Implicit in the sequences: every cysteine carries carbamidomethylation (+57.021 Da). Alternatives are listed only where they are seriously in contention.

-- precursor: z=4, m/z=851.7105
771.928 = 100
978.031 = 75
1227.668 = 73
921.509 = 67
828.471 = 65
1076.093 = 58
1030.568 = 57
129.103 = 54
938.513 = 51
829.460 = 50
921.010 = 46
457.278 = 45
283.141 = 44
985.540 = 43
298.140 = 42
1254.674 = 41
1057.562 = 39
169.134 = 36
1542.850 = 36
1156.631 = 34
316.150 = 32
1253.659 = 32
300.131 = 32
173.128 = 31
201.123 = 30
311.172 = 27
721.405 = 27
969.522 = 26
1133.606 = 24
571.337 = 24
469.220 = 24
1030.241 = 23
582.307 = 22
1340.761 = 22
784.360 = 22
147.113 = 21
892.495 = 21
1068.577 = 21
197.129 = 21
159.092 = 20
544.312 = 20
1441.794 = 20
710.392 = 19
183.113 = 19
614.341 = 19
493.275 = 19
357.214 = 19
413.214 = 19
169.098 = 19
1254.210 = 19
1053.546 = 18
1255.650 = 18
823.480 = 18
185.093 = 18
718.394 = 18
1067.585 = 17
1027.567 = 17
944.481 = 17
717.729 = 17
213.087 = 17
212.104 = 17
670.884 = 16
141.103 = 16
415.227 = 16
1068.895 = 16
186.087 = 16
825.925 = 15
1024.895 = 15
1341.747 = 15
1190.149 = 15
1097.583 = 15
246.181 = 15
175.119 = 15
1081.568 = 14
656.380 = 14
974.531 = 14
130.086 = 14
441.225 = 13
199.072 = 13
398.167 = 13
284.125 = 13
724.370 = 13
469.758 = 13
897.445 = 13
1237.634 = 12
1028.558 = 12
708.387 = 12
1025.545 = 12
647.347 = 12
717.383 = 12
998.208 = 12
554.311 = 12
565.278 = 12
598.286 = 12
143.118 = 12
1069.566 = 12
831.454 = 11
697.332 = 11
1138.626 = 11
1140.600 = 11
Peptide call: LSDPANWLKIDPVNGQITTIAVLDRESPNVK
Confidence: confident
Chemical formula: C151H247N41O48
Intensity explained: 77%
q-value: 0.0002
Protein's organism: Homo sapiens
Measured neutral mass: 3402.813 Da
Ion assignments: 129.103 [y1-H2O] | 130.086 [y1-NH3] | 141.103 [PA-CO internal] | 147.113 [y1] | 159.092 [Imm-W] | 169.098 [PA internal] | 169.134 [PV-CO internal] | 173.128 [a2] | 183.113 [b2-H2O] | 185.093 [SP internal] | 186.087 [AN internal] | 197.129 [PV internal] | 201.123 [b2] | 212.104 [PN internal] | 213.087 [DP internal] | 246.181 [y2] | 283.141 [PAN internal] | 284.125 [DPA internal] | 298.140 [b3-H2O] | 300.131 [NGQ internal] | 311.172 [PVN internal] | 316.150 [b3] | 357.214 [KID internal] | 398.167 [DPAN internal] | 413.214 [NGQI internal] | 415.227 [y7²⁺] | 457.278 [y4] | 469.220 [PANW internal] | 544.312 [y5] | 582.307 [PANWL internal] | 598.286 [b6] | 614.341 [y11²⁺] | 670.884 [y12²⁺] | 717.729 [y20³⁺] | 721.405 [y13²⁺] | 771.928 [y14²⁺] | 784.360 [b7] | 828.471 [y15²⁺] | 829.460 [y7] | 892.495 [y16²⁺] | 897.445 [b8] | 921.010 [y17²⁺] | 921.509 [y17²⁺ isotope] | 944.481 [y8] | 969.522 [y18-NH3²⁺] | 978.031 [y18²⁺] | 1025.545 [b9] | 1027.567 [y19²⁺] | 1030.241 [y28³⁺] | 1030.568 [y28³⁺ isotope] | 1053.546 [b29³⁺] | 1057.562 [y9] | 1067.585 [y20-NH3²⁺] | 1068.577 [y29³⁺] | 1076.093 [y20²⁺] | 1097.583 [y30³⁺] | 1133.606 [y21²⁺] | 1138.626 [b10] | 1156.631 [y10] | 1190.149 [y22²⁺] | 1227.668 [y11] | 1253.659 [b11] | 1254.210 [y23²⁺] | 1340.761 [y12] | 1441.794 [y13] | 1542.850 [y14]

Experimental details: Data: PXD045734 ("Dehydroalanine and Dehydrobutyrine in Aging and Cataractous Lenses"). Organism(s): Homo sapiens. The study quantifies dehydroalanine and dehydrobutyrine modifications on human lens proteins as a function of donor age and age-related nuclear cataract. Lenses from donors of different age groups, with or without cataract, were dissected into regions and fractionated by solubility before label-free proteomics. Experimental condition: material: lens fiber cells; extract: urea-insoluble fraction. Peptides were generated by digestion with trypsin. Instrument = Q Exactive; fragmentation = HCD.